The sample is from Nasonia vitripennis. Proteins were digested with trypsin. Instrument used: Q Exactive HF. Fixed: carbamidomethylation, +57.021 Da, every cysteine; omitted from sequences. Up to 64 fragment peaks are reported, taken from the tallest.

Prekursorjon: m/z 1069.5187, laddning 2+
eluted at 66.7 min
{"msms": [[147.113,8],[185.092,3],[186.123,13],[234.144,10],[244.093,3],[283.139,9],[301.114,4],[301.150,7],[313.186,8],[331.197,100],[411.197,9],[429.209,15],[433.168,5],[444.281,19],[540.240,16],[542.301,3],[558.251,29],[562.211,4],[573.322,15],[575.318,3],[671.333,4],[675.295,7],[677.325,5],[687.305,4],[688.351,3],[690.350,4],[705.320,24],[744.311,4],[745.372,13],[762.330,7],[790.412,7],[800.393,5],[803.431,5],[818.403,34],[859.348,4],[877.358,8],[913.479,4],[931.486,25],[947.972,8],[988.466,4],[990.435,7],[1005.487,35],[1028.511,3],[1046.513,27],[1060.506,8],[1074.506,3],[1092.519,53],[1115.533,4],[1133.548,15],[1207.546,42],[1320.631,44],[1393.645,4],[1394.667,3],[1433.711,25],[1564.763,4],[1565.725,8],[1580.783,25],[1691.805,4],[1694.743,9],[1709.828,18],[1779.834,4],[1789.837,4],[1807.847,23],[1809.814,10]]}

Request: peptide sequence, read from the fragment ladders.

Charge 2+ and m/z 1069.5187 put the neutral mass of the precursor at 2137.023 Da.

The y series is read from the C-terminus and starts from water plus a proton (19.018):
y1 147.113: +128.095 = K
y2 234.144: +87.031 = S
y3 331.197: +97.053 = P
y4 444.281: +113.084 = L/I
y5 573.322: +129.041 = E
y6 688.351: +115.029 = D
y7 745.372: +57.021 = G
y9 1005.487: +260.115 = a gap that fits L/I + M(+15.99), or P + Y (order open)
y10 1092.519: +87.032 = S
y11 1207.546: +115.027 = D
y12 1320.631: +113.085 = L/I
y13 1433.711: +113.080 = L/I
y14 1580.783: +147.072 = F
y15 1709.828: +129.045 = E
From the final y ion to the whole peptide (MH+): 428.20 = a stretch that the mass alone does not identify

Beginning at a proton (1.007), read the b ions from the N-terminus:
b(n) 244.093: +243.086 = a gap that fits D + Q, or E + N, or G + W (order open)
b(n) 301.114: +57.021 = G
b(n) 429.209: +128.095 = K
b(n) 558.251: +129.042 = E
b(n) 705.320: +147.069 = F
b(n) 818.403: +113.083 = L/I
b(n) 931.486: +113.083 = L/I
b(n) 1046.513: +115.027 = D
b(n) 1133.548: +87.035 = S
b(n) 1694.743: +561.195 = a stretch that the mass alone does not identify
b(n) 1807.847: +113.104 = L/I
The gap from the last b ion to the whole peptide (MH+, less water) is 312.17, which corresponds to a stretch that the mass alone does not identify

From these steps alone: <243.086>GKEFLLDS<260.115>GDELPSK. Mass does not tell L from I, so L stands for either.

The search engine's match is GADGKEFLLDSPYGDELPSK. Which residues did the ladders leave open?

The gap of 243.086 is GAD, calculated 243.086.
The gap of 260.115 is PY, calculated 260.116.
Whole peptide: calculated 2137.022 Da, measured 2137.023.

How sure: 99%
Annotated peaks:
147.113 y1
185.092 internal SP
186.123 internal GK
234.144 y2
244.093 b3
301.114 b4
301.150 internal DGK
313.186 y3-H2O
331.197 y3
411.197 b5-H2O
429.209 b5
433.168 internal PYGD
444.281 y4
540.240 b6-H2O
558.251 b6
562.211 internal PYGDE
573.322 y5
675.295 internal PYGDEL
677.325 a7
687.305 b7-H2O
688.351 y6
705.320 b7
745.372 y7
790.412 a8
800.393 b8-H2O
818.403 b8
913.479 b9-H2O
931.486 b9
947.972 y17²⁺
988.466 y9-NH3
1005.487 y9
1028.511 b10-H2O
1046.513 b10
1060.506 precursor-H2O²⁺
1074.506 y10-H2O
1092.519 y10
1115.533 b11-H2O
1133.548 b11
1207.546 y11
1320.631 y12
1433.711 y13
1580.783 y14
1691.805 y15-H2O
1694.743 b16
1709.828 y15
1779.834 a17
1789.837 b17-H2O
1807.847 b17